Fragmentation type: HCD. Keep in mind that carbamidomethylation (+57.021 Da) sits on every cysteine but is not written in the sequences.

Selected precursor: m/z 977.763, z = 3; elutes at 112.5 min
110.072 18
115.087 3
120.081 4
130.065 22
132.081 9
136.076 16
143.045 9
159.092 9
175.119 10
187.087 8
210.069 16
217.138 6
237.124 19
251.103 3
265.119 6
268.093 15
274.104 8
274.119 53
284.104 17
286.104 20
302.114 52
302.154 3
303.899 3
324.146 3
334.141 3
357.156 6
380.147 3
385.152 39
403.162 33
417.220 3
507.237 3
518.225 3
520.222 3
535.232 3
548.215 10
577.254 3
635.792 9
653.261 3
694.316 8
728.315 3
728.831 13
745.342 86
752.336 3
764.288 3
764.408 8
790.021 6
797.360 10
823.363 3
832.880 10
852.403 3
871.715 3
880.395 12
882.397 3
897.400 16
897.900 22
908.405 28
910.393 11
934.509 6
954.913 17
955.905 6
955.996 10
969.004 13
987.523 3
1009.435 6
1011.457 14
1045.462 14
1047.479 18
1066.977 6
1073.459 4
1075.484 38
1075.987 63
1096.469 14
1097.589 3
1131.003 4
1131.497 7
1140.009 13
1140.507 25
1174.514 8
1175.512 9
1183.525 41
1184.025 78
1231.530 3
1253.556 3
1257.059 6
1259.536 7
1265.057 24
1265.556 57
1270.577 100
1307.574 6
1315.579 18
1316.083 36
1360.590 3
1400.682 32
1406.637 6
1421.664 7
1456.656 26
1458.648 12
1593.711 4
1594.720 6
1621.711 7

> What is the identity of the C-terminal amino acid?
R, that is, arginine.

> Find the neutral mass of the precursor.
The m/z less the proton mass (1.00728), all multiplied by 3, is 2930.267 Da.

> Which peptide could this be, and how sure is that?
DWTYSEGALDEAHWPQHYPACGGQR
How sure: secure, 99%

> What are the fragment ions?
110.07 is imm. H | 136.08 is imm. Y | 159.09 is imm. W | 175.12 is y1 | 237.12 is int TY-CO | 251.10 is int YS | 265.12 is int TY | 274.10 is int SEG | 274.12 is a2 | 284.10 is b2-H2O | 302.11 is b2 | 324.15 is int HW | 380.15 is int YSE | 385.15 is b3-H2O | 403.16 is b3 | 417.22 is y4 | 548.22 is b4-H2O | 577.25 is y5 | 635.79 is y11^2+ | 653.26 is b5 | 728.32 is y7-NH3 | 728.83 is y12^2+ | 745.34 is y7 | 764.29 is b6-H2O | 797.36 is y13^2+ | 832.88 is y14^2+ | 897.40 is y15^2+ | 897.90 is y15^2+ 13C | 908.41 is y8 | 954.91 is y16^2+ | 1011.46 is y17^2+ | 1045.46 is y9 | 1066.98 is y19-NH3^2+ | 1075.48 is y19^2+ | 1075.99 is y19^2+ 13C | 1131.00 is y20-H2O^2+ | 1131.50 is y20-NH3^2+ | 1140.01 is y20^2+ | 1140.51 is y20^2+ 13C | 1174.51 is y21-H2O^2+ | 1183.53 is y21^2+ | 1184.03 is y21^2+ 13C | 1253.56 is y11-NH3 | 1265.06 is y22^2+ | 1265.56 is y22^2+ 13C | 1270.58 is y11 | 1315.58 is y23^2+ | 1316.08 is y23^2+ 13C | 1456.66 is y12 | 1593.71 is y13 | 1594.72 is y13 13C

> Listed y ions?
y1, y4, y5, y7, y8, y9, y11, y12, y13, y14, y15, y16, y17, y19, y20, y21, y22 and y23.

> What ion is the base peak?
The m/z 1270.577 peak is y11, meaning the last 11 residues (PQHYPACGGQR), charge 1+.

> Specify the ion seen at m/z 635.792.
mz=635.792; ion=y11^2+; description=the last 11 residues (PQHYPACGGQR), charge 2+

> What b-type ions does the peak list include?
b2, b3 and b5.